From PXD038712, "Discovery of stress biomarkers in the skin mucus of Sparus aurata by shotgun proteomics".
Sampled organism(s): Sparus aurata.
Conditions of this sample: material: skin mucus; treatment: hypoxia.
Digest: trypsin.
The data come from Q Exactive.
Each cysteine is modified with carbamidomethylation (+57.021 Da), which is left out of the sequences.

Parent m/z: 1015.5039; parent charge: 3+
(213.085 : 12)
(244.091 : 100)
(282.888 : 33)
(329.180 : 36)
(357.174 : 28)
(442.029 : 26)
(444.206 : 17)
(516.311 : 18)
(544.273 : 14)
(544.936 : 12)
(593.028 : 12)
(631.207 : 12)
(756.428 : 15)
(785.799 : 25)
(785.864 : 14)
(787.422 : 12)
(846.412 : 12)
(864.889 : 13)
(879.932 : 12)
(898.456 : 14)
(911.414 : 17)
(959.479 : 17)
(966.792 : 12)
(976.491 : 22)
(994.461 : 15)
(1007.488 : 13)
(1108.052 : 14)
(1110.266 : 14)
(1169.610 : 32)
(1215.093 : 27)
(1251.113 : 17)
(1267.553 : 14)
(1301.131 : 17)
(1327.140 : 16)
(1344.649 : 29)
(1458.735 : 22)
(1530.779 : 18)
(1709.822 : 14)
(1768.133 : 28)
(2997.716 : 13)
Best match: DAGISTADVTYVNAHATSTPLGDAAENAAIK
Conf.: probable, 90%
Intensity explained: 46% | Backbone bonds with an ion: 10 of 30 | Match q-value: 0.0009 | Precursor neutral mass: 3043.490 Da
Peak annotations:
244.091 → b3
329.180 → a4
357.174 → b4
444.206 → b5
516.311 → y5
787.422 → y8
959.479 → y10
1108.052 → y22++
1169.610 → y12
1215.093 → y24++
1301.131 → y26++
1344.649 → y27++
1458.735 → y15